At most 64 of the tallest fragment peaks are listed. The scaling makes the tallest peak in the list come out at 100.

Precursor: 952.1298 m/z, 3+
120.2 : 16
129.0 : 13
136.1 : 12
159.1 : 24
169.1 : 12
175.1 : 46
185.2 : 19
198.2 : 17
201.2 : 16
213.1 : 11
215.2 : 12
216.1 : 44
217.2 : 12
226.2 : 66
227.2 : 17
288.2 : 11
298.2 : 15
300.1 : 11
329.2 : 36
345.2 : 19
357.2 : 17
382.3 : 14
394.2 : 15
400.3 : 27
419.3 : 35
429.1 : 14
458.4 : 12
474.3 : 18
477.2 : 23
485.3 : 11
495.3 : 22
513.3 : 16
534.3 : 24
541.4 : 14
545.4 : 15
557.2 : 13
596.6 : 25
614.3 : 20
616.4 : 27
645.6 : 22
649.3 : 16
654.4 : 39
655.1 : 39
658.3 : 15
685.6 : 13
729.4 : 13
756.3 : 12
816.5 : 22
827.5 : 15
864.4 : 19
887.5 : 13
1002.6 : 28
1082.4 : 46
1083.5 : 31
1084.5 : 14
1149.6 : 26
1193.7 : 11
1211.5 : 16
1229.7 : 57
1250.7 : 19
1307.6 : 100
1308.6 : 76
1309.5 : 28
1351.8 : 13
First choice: SQLALTWGTETFIVPQMSNTDDMIR (99%)
Modifications: none; Formula: C124H196N32O41S2; Theoretical neutral mass: 2853.3677 Da; Precursor mass error: -0.1 ppm; Taxon: Mycolicibacterium smegmatis; Measured neutral mass: 2853.368 Da
Peak identities: 175.1 -> y1 | 288.2 -> y2 | 419.3 -> y3 | 534.3 -> y4 | 649.3 -> y5 | 864.4 -> y7 | 1082.4 -> y9 | 1307.6 -> y11 | 654.4 -> y11 2+ | 216.1 -> b2 | 329.2 -> b3 | 400.3 -> b4 | 513.3 -> b5 | 614.3 -> b6 | 198.2 -> b2-H2O | 495.3 -> b5-H2O | 485.3 -> a5 | 120.2 -> Imm-F | 159.1 -> Imm-W | 1083.5 -> y9 M+1 | 1308.6 -> y11 M+1

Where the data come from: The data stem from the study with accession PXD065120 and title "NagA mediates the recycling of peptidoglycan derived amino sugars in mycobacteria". Organism(s): Mycolicibacterium smegmatis. Recorded for this sample: material: whole cells; medium: Middlebrook 7H9; time: mid-exponential phase (OD600 0.8); genotype: wild type. enzyme=trypsin. Spectrometer: Orbitrap Fusion. Fragment tolerance: 0.5 m/z.